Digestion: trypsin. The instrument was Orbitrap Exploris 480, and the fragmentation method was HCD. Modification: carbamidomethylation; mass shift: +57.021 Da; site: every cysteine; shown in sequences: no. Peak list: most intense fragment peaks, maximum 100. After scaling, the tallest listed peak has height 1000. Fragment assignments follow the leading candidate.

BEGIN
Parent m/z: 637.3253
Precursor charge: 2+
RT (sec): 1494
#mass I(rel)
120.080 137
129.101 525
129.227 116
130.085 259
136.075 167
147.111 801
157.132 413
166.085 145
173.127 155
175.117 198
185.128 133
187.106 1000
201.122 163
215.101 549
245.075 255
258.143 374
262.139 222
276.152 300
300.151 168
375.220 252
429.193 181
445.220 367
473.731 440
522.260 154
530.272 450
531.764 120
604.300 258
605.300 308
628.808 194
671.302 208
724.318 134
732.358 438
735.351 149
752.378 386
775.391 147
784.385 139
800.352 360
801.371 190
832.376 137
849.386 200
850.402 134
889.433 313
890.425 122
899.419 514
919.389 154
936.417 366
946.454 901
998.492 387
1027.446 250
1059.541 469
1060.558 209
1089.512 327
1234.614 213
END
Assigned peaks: 147.111 (y1+ +K), 276.152 (y2+ +E), 375.220 (y3+ +V), 752.378 (y6+ +DYV), 889.433 (y7+ +H), 445.220 (y7++), 946.454 (y8+ +G), 473.731 (y8++), 1059.541 (y9+ +I), 530.272 (y9++), 215.101 (b2+ +DV), 522.260 (b5+ +IGH), 800.352 (b7+ +DY), 899.419 (b8+ +V), 998.492 (b9+ +V), 129.101 (y1-H2O+), 130.085 (y1-NH3+), 258.143 (y2-H2O+), 735.351 (y6-NH3+), 187.106 (a2+), 628.808 (precursor-NH3++), 136.075 (imm(Y))
Proposed peptide: DVIGHDYVVEK (99%)
Elemental formula: C57H88N14O19 | Calculated monoisotopic mass: 1272.6350 Da | Error: +0.8 ppm | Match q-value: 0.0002